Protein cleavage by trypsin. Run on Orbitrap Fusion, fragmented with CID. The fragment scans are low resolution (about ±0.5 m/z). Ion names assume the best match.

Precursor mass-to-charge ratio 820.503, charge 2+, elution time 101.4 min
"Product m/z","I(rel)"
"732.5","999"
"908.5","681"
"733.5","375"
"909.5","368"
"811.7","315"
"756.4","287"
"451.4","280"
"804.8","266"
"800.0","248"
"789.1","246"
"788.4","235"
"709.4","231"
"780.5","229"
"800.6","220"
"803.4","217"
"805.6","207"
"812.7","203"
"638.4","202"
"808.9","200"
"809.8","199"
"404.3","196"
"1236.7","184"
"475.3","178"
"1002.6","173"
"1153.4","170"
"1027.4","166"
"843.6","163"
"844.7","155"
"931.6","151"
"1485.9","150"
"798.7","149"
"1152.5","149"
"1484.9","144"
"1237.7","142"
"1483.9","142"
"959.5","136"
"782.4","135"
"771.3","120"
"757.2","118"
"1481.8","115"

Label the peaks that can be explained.
451.4 → y1
732.5 → y4
931.6 → y6
1002.6 → y7
1236.7 → y9
404.3 → b1
475.3 → b2
638.4 → b3
709.4 → b4
780.5 → b5
908.5 → b6
843.6 → y5-17
811.7 → prec-18^2
733.5 → y4 13C
909.5 → b6 13C
1237.7 → y9 13C

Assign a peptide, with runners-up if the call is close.
  (+304.21)-VAYAAQPALK(+304.21) (confidence 99%)

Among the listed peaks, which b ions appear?
b1, b2, b3, b4, b5 and b6.

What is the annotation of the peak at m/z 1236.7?
For m/z 1236.7, the assignment is y9: the last 9 residues (AYAAQPALK), charge 1+.

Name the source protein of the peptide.
E1A-binding protein p400 (EP400, Q96L91), residues 3009 to 3018.